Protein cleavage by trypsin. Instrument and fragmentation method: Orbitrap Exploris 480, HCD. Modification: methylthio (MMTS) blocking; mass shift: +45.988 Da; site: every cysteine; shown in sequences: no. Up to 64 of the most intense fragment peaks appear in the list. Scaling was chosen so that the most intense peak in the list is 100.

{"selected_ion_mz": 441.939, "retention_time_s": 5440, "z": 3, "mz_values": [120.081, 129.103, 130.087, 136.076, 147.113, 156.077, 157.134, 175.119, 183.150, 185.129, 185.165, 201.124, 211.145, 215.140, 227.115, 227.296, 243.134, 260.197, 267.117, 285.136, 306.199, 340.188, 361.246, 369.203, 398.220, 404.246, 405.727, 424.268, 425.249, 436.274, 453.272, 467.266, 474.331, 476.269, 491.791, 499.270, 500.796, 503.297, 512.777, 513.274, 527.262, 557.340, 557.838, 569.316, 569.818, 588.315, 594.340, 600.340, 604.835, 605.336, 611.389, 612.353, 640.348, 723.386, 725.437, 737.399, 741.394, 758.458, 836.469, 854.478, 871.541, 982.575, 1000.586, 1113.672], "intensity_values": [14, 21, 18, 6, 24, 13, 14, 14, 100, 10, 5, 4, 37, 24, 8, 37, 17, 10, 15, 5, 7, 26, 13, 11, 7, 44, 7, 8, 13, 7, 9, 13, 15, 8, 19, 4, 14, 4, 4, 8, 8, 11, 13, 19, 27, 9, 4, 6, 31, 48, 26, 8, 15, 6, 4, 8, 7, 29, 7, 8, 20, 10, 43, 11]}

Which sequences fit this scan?
IPIEIFHLTLK 99%

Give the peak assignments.
120.081  imm(F)
129.103  y1-H2O
130.087  y1-NH3
147.113  y1
183.150  a2
211.145  b2
215.140  internal LT
243.134  internal IE
260.197  y2
285.136  internal FH
306.199  y5++
340.188  internal PIE
361.246  y3
398.220  internal IFH
404.246  y10+++
436.274  y7++
453.272  b4
474.331  y4
491.791  y8-H2O++
499.270  internal FHLT
500.796  y8++
527.262  internal EIFH
557.340  y9++
557.838  y9++ 13C
600.340  internal PIEIF
611.389  y5
737.399  internal PIEIFH
758.458  y6
871.541  y7
982.575  y8-H2O
1000.586  y8
1113.672  y9